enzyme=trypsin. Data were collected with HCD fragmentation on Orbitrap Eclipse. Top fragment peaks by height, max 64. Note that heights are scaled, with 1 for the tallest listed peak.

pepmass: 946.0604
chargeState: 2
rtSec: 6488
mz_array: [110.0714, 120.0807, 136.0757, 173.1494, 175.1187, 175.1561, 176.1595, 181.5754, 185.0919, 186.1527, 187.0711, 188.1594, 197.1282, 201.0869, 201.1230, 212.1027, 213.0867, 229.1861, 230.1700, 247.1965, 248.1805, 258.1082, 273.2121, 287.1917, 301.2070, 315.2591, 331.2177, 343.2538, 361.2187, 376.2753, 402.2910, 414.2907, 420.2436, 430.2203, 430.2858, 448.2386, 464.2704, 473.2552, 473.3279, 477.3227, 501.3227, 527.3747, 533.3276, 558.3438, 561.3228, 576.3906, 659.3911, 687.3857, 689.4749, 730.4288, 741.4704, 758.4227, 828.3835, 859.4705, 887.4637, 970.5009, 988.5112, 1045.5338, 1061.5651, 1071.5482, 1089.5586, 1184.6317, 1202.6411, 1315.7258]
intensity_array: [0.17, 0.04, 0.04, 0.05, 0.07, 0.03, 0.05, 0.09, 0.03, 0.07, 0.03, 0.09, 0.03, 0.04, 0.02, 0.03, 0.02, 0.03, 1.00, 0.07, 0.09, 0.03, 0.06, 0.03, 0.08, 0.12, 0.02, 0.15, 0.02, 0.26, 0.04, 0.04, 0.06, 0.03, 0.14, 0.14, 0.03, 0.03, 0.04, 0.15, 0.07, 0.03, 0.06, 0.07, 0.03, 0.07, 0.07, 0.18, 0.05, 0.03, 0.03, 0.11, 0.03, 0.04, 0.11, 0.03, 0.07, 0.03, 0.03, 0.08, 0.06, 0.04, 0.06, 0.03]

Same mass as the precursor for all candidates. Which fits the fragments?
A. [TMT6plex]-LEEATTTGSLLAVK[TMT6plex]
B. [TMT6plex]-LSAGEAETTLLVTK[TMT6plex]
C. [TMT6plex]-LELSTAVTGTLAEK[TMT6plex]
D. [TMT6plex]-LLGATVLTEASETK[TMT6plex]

It is B, [TMT6plex]-LSAGEAETTLLVTK[TMT6plex]. Compare the matched b and y ions: 2 for A, 15 for B, 2 for C and 3 for D.

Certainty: secure
Fragment annotation: 230.17 = tag ion, 258.11 = internal AGE, 315.26 = a1+, 343.25 = b1+, 376.28 = y1+, 402.29 = a2+, 430.29 = b2+, 473.33 = a3+, 477.32 = y2+, 501.32 = b3+, 558.34 = b4+, 576.39 = y3+, 659.39 = a5+, 687.39 = b5+, 689.47 = y4+, 730.43 = a6+, 758.42 = b6+, 859.47 = a7+, 887.46 = b7+, 970.50 = b8-H2O+, 988.51 = b8+, 1061.57 = a9+, 1071.55 = b9-H2O+, 1089.56 = b9+, 1184.63 = b10-H2O+, 1202.64 = b10+, 1315.73 = b11+